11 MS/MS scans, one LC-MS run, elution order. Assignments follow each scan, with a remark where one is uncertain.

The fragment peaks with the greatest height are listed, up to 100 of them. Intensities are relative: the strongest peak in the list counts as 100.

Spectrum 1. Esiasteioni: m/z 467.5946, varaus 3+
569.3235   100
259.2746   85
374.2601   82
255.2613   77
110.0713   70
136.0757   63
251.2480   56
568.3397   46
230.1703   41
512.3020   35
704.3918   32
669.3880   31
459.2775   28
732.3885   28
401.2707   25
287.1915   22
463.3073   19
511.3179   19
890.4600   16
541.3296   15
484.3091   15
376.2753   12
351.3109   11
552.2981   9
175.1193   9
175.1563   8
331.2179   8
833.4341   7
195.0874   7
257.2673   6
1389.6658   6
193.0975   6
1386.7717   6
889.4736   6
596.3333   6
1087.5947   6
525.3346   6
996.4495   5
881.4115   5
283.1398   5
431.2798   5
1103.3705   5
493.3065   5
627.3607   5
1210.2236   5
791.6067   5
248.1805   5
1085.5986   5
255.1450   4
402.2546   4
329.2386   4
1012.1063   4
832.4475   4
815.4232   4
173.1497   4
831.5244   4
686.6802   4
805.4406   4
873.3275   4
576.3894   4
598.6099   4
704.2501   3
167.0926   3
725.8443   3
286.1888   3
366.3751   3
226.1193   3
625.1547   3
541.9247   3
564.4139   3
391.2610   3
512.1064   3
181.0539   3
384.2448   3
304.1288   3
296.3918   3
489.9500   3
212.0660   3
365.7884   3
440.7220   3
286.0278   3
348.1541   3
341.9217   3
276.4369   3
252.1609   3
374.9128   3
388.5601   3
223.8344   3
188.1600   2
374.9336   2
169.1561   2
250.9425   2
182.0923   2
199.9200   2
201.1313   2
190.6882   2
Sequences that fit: not identified

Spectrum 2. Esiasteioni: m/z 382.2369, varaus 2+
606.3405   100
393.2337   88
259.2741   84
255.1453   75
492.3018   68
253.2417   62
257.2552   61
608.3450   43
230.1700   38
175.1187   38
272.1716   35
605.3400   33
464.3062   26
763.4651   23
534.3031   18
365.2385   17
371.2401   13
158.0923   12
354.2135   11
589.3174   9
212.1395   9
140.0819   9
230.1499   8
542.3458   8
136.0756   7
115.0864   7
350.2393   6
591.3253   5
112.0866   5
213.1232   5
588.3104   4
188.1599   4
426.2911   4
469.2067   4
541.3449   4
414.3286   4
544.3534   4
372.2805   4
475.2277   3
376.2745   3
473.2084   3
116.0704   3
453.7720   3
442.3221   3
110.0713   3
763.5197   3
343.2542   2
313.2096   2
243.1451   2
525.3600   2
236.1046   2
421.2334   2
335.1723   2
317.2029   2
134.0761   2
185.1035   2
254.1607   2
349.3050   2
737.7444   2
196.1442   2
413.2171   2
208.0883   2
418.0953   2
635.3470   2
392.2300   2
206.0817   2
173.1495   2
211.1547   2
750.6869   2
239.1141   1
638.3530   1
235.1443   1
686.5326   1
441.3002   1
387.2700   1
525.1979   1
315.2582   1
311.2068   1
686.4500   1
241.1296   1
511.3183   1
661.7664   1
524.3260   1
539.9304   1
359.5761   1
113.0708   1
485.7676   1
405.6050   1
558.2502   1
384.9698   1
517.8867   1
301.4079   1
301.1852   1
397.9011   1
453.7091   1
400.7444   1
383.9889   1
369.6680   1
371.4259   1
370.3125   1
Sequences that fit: no confident match

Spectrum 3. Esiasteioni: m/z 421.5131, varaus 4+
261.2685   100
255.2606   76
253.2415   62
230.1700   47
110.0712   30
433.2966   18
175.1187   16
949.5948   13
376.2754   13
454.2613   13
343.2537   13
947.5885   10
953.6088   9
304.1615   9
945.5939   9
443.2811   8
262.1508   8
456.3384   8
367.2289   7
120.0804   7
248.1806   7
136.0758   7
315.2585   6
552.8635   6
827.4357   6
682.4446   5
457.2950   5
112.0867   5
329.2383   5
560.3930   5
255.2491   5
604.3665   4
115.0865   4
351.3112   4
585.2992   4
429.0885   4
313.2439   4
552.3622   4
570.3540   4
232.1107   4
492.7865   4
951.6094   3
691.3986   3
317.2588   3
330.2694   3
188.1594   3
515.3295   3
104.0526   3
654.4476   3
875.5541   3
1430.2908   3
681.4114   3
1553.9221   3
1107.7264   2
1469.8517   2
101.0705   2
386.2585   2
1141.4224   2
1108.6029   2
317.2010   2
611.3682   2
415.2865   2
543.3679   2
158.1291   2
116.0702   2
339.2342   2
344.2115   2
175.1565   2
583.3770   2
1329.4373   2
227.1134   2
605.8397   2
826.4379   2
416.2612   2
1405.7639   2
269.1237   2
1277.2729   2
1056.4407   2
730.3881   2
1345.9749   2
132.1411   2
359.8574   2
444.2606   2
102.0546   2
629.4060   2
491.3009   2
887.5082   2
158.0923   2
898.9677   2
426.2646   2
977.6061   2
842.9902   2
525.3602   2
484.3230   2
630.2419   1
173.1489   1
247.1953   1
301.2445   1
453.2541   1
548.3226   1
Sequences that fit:
#1 [TMT6plex]-ILSRPPK[TMT6plex]EER 90%
Matched peaks:
m/z 102.0546: imm E
m/z 112.0867: imm R-NH3
m/z 158.0923: y1-NH3
m/z 175.1187: y1
m/z 230.1700: tag ion
m/z 304.1615: y2
m/z 315.2585: a1
m/z 343.2537: b1
m/z 444.2606: y5++
m/z 456.3384: b2
m/z 492.7865: y6++
m/z 525.3602: b3-H2O
m/z 543.3679: b3
m/z 605.8397: y8-NH3++
m/z 682.4446: b4-NH3
m/z 887.5082: y5

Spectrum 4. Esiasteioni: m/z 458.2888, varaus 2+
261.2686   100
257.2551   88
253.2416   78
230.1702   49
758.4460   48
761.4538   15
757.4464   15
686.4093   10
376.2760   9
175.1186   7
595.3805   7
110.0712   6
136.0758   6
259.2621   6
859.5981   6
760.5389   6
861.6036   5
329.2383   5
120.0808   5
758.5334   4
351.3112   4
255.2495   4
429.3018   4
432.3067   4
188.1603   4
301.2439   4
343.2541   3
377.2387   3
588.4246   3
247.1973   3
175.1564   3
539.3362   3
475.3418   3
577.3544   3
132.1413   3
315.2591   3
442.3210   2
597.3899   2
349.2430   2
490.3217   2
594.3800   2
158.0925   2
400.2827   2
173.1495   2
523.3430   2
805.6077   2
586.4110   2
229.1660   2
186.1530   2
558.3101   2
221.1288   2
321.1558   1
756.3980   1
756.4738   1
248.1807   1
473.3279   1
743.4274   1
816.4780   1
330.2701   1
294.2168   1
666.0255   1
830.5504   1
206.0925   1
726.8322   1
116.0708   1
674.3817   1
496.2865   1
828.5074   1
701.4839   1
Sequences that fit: none found

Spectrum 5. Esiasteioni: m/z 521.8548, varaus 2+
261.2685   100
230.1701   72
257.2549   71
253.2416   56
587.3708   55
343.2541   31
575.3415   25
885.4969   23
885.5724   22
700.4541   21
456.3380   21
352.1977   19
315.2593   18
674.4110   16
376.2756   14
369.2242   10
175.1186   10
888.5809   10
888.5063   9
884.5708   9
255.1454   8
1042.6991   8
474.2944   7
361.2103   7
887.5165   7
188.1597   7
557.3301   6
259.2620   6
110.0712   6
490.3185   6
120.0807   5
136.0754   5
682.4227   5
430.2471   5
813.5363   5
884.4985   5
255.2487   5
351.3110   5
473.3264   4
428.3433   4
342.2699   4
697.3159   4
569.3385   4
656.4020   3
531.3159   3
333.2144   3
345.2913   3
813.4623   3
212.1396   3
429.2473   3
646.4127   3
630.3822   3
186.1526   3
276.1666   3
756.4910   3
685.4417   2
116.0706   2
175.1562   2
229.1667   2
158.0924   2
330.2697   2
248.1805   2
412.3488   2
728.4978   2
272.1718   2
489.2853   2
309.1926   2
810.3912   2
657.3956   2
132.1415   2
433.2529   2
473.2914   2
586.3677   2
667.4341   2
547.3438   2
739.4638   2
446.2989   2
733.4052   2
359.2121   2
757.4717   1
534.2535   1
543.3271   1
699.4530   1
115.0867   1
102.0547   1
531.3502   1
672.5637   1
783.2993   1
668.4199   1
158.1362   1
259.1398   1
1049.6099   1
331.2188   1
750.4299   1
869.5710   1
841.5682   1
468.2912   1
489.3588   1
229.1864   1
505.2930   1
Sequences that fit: none found

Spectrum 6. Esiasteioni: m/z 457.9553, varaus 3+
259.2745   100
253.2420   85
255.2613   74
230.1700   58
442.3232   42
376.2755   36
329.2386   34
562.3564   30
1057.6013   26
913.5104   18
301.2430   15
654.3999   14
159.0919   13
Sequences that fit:
#1 [TMT6plex]-VIPDRWK[TMT6plex] 95%
Matched peaks:
m/z 159.0919: imm W
m/z 230.1700: tag ion
m/z 301.2430: a1
m/z 329.2386: b1
m/z 376.2755: y1
m/z 442.3232: b2
m/z 562.3564: y2
m/z 654.3999: b4
m/z 913.5104: y5-NH3

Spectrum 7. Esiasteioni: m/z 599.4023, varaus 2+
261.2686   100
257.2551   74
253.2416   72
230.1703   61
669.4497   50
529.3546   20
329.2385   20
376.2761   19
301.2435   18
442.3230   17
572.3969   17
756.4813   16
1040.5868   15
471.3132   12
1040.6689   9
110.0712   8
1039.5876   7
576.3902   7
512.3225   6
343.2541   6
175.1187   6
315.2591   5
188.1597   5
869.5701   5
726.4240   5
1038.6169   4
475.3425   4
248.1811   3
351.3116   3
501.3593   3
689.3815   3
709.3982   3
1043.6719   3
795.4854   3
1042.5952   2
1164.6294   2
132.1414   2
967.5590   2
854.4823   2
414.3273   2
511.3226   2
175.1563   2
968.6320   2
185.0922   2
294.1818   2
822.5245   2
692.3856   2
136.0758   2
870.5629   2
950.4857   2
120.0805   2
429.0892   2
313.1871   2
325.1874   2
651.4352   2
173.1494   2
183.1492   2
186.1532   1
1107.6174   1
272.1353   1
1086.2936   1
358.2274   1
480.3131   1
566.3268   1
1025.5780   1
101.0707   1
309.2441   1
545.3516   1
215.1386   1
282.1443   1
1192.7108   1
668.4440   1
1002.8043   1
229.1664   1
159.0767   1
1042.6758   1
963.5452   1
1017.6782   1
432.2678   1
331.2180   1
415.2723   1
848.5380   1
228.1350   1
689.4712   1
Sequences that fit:
#1 [TMT6plex]-VLSPPVK[TMT6plex] 90%
Matched peaks:
m/z 230.1703: tag ion
m/z 282.1443: internal SPP
m/z 294.1818: internal PPV
m/z 301.2435: a1
m/z 329.2385: b1
m/z 376.2761: y1
m/z 414.3273: a2
m/z 442.3230: b2
m/z 475.3425: y2
m/z 501.3593: a3
m/z 529.3546: b3
m/z 572.3969: y3
m/z 651.4352: y4-H2O
m/z 669.4497: y4
m/z 756.4813: y5
m/z 822.5245: b6
m/z 869.5701: y6

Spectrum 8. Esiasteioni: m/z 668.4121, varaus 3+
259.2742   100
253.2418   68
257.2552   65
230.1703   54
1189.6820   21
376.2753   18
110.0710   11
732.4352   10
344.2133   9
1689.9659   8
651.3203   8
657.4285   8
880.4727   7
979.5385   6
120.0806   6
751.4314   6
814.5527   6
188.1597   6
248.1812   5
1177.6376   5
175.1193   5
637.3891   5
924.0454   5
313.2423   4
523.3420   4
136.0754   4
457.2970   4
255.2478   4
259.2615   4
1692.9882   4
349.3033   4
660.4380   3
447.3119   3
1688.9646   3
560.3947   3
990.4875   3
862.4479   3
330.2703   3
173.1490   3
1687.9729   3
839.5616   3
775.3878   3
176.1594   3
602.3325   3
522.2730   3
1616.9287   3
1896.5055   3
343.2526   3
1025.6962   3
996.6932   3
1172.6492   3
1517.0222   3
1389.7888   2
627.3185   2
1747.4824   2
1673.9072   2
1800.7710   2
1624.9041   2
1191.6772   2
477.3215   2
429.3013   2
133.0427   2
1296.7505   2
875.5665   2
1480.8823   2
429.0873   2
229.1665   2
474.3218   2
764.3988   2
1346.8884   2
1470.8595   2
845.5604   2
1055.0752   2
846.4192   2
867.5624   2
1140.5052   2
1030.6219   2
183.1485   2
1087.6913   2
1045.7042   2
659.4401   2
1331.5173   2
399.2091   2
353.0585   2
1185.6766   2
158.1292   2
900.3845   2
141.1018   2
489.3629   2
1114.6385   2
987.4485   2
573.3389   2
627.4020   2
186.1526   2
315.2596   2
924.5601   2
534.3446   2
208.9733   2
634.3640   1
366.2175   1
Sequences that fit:
#1 [TMT6plex]-NIK[TMT6plex]PIVENNFK[TMT6plex] 99%
Matched peaks:
m/z 120.0806: imm F
m/z 230.1703: tag ion
m/z 344.2133: b1
m/z 376.2753: y1
m/z 429.3013: a2
m/z 457.2970: b2
m/z 523.3420: y2
m/z 637.3891: y3
m/z 732.4352: b9-NH3++
m/z 751.4314: y4
m/z 814.5527: b3
m/z 880.4727: y5
m/z 979.5385: y6
m/z 1172.6492: y8-NH3
m/z 1189.6820: y8
m/z 1480.8823: b9

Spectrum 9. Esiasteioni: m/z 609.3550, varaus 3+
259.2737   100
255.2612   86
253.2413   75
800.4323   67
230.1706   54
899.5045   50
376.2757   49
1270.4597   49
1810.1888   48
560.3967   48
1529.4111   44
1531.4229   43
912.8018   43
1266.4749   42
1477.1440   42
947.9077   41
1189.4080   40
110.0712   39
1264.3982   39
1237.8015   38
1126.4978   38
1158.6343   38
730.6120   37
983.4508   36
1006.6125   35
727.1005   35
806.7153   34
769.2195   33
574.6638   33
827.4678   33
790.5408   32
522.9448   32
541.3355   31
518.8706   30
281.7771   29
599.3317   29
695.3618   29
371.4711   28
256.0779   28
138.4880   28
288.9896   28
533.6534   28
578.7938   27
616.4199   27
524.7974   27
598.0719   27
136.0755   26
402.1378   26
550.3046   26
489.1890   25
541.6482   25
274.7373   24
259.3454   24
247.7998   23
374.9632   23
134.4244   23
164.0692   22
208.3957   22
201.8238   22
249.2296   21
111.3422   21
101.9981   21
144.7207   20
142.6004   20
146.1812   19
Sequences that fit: unassigned

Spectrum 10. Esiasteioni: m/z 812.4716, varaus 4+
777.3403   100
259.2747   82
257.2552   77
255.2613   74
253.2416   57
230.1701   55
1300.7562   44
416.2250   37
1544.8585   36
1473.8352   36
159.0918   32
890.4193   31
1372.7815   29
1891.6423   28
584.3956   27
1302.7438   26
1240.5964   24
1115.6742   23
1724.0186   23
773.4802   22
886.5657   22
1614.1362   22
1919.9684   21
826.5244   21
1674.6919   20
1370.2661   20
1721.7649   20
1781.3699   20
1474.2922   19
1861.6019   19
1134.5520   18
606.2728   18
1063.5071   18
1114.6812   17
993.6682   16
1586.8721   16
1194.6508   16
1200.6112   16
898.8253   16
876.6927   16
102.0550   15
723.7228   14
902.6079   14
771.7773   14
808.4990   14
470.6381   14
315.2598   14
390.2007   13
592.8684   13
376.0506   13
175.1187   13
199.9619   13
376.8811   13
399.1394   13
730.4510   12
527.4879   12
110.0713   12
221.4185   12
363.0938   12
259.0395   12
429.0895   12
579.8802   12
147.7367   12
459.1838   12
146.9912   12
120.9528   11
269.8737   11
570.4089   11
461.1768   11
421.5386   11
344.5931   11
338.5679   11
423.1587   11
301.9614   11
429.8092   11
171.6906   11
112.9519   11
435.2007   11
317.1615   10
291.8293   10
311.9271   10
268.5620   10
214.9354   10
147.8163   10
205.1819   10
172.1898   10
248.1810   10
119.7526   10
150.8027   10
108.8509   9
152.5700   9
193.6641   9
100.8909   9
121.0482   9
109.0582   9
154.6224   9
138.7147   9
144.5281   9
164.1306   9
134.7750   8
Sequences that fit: unknown

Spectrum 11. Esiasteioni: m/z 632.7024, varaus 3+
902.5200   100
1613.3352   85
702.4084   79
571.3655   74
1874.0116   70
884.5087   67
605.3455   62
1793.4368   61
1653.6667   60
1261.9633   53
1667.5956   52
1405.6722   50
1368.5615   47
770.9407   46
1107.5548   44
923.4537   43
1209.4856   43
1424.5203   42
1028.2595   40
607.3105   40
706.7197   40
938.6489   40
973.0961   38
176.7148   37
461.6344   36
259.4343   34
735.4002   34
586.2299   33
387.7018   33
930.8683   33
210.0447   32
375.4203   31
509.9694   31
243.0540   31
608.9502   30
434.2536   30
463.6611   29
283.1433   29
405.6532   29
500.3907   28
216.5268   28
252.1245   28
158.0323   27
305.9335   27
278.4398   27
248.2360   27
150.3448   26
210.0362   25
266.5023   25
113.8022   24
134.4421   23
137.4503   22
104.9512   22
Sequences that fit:
#1 [TMT6plex]-LVEMISILYDNK[TMT6plex] 50%
Matched peaks:
m/z 571.3655: b3
m/z 605.3455: y3
m/z 702.4084: b4
m/z 884.5087: b6-H2O
m/z 902.5200: b6

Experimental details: This sample is of Mytilus galloprovincialis origin. Sample conditions: run type: fraction series; material: gills; mixed conditions: control, solvent control (acetone) and TDCPP 10 µg/L at 7 and 28 days; extract: high pH reversed-phase peptide fraction; fraction: fraction 7. Digestion was done with trypsin. Mass spectrometer used: LTQ Orbitrap Elite.